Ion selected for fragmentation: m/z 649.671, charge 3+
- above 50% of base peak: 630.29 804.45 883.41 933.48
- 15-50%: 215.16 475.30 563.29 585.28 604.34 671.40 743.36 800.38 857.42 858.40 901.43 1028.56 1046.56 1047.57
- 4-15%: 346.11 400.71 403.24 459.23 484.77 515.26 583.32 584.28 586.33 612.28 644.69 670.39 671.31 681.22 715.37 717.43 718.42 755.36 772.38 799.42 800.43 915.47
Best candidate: [+57.0215]-KVDDDLGTIESLEEAKK
P(correct): 55%
Close rivals: KVD[+57.0215]DDLGTIESLEEAKK - 5%; KVDD[+57.0215]DLGTIESLEEAKK - 5%
Peak assignments (best match): 475.30 y4 | 604.34 y5 | 717.43 y6 | 804.45 y7 | 933.48 y8 | 1046.56 y9 | 515.26 b4 | 630.29 b5 | 743.36 b6 | 800.38 b7 | 901.43 b8 | 586.33 y5-H2O | 915.47 y8-H2O | 1028.56 y9-H2O | 883.41 b8-H2O | 563.29 b10-H2O 2+ | 715.37 a6

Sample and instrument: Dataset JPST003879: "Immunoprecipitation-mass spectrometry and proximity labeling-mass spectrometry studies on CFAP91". Species: Mus musculus. The protease used was trypsin.